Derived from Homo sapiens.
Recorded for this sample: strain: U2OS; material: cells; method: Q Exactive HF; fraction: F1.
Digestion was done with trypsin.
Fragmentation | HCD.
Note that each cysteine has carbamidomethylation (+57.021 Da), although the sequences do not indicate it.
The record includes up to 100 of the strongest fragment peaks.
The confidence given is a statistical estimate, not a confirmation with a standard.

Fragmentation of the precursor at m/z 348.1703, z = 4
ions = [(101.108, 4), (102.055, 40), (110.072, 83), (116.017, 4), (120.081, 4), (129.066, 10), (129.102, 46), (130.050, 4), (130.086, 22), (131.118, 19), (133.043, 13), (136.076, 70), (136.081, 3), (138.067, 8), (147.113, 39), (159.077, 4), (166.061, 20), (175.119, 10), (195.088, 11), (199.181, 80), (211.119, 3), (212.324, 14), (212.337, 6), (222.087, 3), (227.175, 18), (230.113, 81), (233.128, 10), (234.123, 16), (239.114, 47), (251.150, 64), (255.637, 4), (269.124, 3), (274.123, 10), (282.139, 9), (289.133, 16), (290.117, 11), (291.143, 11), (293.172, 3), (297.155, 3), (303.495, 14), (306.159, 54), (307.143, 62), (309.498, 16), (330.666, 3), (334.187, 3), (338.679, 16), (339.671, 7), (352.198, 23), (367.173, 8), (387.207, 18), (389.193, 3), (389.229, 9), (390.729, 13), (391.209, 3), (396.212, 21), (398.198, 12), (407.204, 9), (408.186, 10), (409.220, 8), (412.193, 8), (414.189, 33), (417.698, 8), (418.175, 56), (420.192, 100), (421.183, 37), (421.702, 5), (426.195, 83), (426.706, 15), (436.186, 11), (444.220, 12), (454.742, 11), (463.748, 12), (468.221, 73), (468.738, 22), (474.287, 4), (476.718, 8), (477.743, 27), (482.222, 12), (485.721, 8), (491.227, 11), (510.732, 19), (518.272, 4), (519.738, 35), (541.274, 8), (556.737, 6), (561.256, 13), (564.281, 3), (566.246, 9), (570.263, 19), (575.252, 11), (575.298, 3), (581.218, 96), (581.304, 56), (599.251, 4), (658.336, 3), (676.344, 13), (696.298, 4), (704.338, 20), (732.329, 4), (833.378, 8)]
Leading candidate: IHTGERPYECK
Estimated confidence: 0.80
Not ruled out: IHTGERPYQ[Deamidated]CK (confidence 0.10)
Neutral mass: 1388.652 Da
Peak labels under the best match: 147.11 -> y1, 307.14 -> y2, 436.19 -> y3, 599.25 -> y4, 696.30 -> y5, 426.71 -> y6^2+, 491.23 -> y7^2+, 519.74 -> y8^2+, 570.26 -> y9^2+, 426.20 -> y10^3+, 251.15 -> b2, 352.20 -> b3, 409.22 -> b4, 396.21 -> b7^2+, 477.74 -> b8^2+, 129.10 -> y1-H2O, 130.09 -> y1-NH3, 289.13 -> y2-H2O, 290.12 -> y2-NH3, 418.18 -> y3-H2O, 417.70 -> y6-H2O^2+, 482.22 -> y7-H2O^2+, 510.73 -> y8-H2O^2+, 561.26 -> y9-H2O^2+, 334.19 -> b3-H2O, 391.21 -> b4-H2O, 338.68 -> b6-H2O^2+, 387.21 -> b7-H2O^2+, 468.74 -> b8-H2O^2+, 444.22 -> int. TGER, 101.11 -> K immonium, 102.06 -> E immonium, 110.07 -> H immonium, 133.04 -> C(cam) immonium, 136.08 -> Y immonium